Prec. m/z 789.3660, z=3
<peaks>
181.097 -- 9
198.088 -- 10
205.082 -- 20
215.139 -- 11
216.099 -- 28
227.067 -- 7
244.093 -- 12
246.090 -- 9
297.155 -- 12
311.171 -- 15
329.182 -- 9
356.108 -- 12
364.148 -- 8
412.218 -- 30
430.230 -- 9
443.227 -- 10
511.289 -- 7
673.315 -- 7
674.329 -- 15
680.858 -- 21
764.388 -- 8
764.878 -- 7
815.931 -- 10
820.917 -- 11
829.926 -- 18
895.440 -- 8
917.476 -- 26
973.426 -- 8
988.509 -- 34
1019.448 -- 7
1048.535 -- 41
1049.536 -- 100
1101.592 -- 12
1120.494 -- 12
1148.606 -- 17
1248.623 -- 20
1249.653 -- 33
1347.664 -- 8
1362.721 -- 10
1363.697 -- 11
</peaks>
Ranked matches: {"NAKETEDGQFKVPTIMNEEDA": "very likely, 90%"}
Chemical formula: C99H156N26O39S; Precursor error: +0.8 ppm; Share of listed intensity explained: 28%; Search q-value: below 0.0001; Observed mass: 2365.076 Da; Residues the ladder does not order: N1-E4, T5-E6, D7-Q9, K11-V12, P13-I15, N17-E19, D20-A21
Ion assignments:
<peaks>
181.097 -- 9 = unknown
198.088 -- 10 = unknown
205.082 -- 20 = y2
215.139 -- 11 = unknown
216.099 -- 28 = unknown
227.067 -- 7 = unknown
244.093 -- 12 = unknown
246.090 -- 9 = unknown
297.155 -- 12 = b3-NH3
311.171 -- 15 = AKE-H2O internal
329.182 -- 9 = AKE internal
356.108 -- 12 = unknown
364.148 -- 8 = unknown
412.218 -- 30 = unknown
430.230 -- 9 = AKET internal
443.227 -- 10 = b4
511.289 -- 7 = unknown
673.315 -- 7 = b6
674.329 -- 15 = b12++
680.858 -- 21 = unknown
764.388 -- 8 = b14-H2O++
764.878 -- 7 = b14-NH3++
815.931 -- 10 = unknown
820.917 -- 11 = b15-H2O++
829.926 -- 18 = b15++
895.440 -- 8 = b16++
917.476 -- 26 = unknown
973.426 -- 8 = b9
988.509 -- 34 = unknown
1019.448 -- 7 = y9
1048.535 -- 41 = unknown
1049.536 -- 100 = unknown
1101.592 -- 12 = unknown
1120.494 -- 12 = b10
1148.606 -- 17 = unknown
1248.623 -- 20 = unknown
1249.653 -- 33 = unknown
1347.664 -- 8 = b12
1362.721 -- 10 = unknown
1363.697 -- 11 = unknown
</peaks>

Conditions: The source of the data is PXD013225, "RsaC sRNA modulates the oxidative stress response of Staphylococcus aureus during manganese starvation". Sample organism: Staphylococcus aureus. Proteolysis was carried out with trypsin.